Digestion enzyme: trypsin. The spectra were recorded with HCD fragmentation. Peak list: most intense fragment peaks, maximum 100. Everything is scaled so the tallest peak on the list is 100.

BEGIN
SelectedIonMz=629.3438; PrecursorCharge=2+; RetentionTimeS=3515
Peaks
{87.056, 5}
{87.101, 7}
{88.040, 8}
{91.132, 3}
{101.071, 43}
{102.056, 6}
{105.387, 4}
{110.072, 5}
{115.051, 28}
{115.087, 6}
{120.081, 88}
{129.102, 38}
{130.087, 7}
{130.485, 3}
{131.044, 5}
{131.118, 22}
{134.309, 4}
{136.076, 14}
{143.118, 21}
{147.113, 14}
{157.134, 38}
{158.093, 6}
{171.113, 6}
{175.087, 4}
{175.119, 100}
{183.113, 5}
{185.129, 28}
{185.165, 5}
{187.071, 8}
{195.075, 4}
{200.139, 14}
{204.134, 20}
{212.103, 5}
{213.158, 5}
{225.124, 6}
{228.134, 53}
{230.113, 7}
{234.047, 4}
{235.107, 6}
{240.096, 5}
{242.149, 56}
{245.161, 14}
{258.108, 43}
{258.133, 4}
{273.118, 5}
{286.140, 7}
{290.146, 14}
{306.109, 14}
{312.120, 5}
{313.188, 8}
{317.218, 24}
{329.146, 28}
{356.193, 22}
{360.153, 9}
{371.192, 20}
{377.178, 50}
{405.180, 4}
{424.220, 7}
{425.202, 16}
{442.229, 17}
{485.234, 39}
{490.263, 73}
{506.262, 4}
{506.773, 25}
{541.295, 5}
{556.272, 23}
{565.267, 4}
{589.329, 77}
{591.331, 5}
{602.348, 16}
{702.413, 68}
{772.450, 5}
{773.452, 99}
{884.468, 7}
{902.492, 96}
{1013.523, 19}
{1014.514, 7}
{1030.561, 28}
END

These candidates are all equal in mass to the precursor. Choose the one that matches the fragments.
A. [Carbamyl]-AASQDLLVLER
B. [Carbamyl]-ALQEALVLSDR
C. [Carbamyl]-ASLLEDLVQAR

Candidate B, [Carbamyl]-ALQEALVLSDR.

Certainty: 0.99
Peak labels: a1 (87.056); imm D (88.040); imm Q (101.071); imm E (102.056); b1 (115.051); int. AL-CO (157.134); y1-NH3 (158.093); y1 (175.119); int. AL (185.129); int. LV-CO (185.165); a2 (200.139); int. LV (213.158); b2 (228.134); int. QE-CO (230.113); int. QE-H2O (240.096); int. LQ (242.149); int. QE (258.108); y2-NH3 (273.118); y2 (290.146); int. QEA (329.146); b3 (356.193); y3-NH3 (360.153); int. LQE (371.192); y3 (377.178); int. LQEA (442.229); b4 (485.234); y4 (490.263); y9-H2O++ (506.773); b5 (556.272); y5 (589.329); y6 (702.413); y7 (773.452); y8 (902.492); y9-NH3 (1013.523); y9 (1030.561)